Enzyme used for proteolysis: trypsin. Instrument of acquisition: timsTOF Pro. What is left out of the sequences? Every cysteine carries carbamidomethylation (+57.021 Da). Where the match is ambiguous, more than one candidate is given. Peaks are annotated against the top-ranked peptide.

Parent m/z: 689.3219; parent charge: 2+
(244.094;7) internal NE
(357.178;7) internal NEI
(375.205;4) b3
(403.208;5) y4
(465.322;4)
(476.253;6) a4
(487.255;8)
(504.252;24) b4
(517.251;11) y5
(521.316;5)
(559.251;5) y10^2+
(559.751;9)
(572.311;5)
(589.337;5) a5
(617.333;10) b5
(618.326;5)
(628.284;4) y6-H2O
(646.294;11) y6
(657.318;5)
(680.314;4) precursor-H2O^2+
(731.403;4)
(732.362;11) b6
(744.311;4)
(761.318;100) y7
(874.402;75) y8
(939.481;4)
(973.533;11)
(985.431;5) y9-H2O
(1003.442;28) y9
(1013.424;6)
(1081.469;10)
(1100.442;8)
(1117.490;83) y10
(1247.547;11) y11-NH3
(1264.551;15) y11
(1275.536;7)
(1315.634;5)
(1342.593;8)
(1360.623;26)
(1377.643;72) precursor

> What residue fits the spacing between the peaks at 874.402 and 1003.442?
The peaks are 129.040 apart, matching glutamate (E) with residue mass 129.043.

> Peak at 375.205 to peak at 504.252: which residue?
A difference of 129.047 is observed; it matches glutamate (E), residue mass 129.043.

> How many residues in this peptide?
A total of 12 residues.

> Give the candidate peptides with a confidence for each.
LFNEIDENGNGR
Certainty: near certain

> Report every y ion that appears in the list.
y4, y5, y6, y7, y8, y9, y10 and y11.